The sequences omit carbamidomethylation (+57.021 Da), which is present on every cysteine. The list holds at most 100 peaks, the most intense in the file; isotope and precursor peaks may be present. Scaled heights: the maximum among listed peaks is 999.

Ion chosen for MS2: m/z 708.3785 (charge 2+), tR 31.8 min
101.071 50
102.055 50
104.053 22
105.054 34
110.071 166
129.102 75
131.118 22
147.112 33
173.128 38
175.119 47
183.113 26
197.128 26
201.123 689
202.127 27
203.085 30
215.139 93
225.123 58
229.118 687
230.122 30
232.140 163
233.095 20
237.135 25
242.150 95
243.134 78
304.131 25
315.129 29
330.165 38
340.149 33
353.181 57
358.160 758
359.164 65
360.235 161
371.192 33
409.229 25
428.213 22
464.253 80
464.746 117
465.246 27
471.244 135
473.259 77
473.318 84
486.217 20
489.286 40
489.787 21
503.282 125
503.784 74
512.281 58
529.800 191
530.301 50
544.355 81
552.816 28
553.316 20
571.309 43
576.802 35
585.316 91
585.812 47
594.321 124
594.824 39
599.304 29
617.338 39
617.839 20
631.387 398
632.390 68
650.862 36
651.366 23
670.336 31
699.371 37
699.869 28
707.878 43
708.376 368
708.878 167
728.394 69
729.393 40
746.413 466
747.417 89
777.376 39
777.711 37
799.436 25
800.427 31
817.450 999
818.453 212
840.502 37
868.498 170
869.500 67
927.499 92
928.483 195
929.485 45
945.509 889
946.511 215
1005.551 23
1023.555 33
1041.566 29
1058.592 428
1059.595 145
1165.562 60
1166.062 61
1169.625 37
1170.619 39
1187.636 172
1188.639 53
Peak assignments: y(1) 175.119 | y(2) 232.140 | y(3) 360.235 | y(4) 473.318 | y(5) 544.355 | y(6) 631.387 | y(7) 746.413 | y(8) 817.450 | y(8) 2+ 409.229 | y(9) 945.509 | y(9) 2+ 473.259 | y(10) 1058.592 | y(10) 2+ 529.800 | y(11) 1187.636 | y(11) 2+ 594.321 | y(12) 2+ 650.862 | b(2) 229.118 | b(3) 358.160 | b(4) 471.244 | b(5) 599.304 | b(6) 670.336 | y(8)-H2O 799.436 | y(8)-NH3 800.427 | y(9)-H2O 927.499 | y(9)-NH3 928.483 | y(9)-H2O 2+ 464.253 | y(9)-NH3 2+ 464.746 | y(10)-NH3 1041.566 | y(11)-H2O 1169.625 | y(11)-NH3 1170.619 | y(11)-H2O 2+ 585.316 | b(3)-H2O 340.149 | a(2) 201.123 | a(3) 330.165 | a(5) 571.309 | precursor-H2O 2+ 699.371 | precursor 2+ 708.376 | internal-LE-CO 215.139 | internal-LE-H2O 225.123 | internal-LQ 242.150 | internal-LE 243.134 | internal-QAD 315.129 | internal-ELQ-H2O 353.181 | internal-ELQ 371.192 | internal-LQAD 428.213 | imm. Q 101.071 | imm. E 102.055 | a(2) M+1 202.127 | b(2) M+1 230.122 | b(3) M+1 359.164 | y(9)-NH3 2+ M+1 465.246 | y(10) 2+ M+1 530.301 | y(11)-H2O 2+ M+1 585.812 | y(11) 2+ M+1 594.824 | y(6) M+1 632.390 | y(12) 2+ M+1 651.366 | precursor-H2O 2+ M+1 699.869 | precursor 2+ M+1 708.878 | y(7) M+1 747.417 | y(8) M+1 818.453 | y(9)-NH3 M+1 929.485 | y(9) M+1 946.511 | y(10) M+1 1059.595 | y(11) M+1 1188.639
Leading candidate: DLELQADSAIKGR - almost certain
PTMs: none | Chemical formula: C59H102N18O22 | Theoretical neutral mass: 1414.7416 Da | Explained intensity: 85% | Bond coverage: 12 of 12 | Stretches of unproven order: none

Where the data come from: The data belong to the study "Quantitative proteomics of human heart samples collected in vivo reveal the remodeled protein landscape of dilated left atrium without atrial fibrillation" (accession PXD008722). Source organism: Homo sapiens. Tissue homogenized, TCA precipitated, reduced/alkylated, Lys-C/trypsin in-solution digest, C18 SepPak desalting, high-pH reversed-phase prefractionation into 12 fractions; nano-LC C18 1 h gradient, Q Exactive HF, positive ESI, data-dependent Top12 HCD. Conditions of this sample: material: right atrium biopsy; clinical group: mitral valve regurgitation; fraction: 11. Protease used: trypsin. Fragmentation: HCD.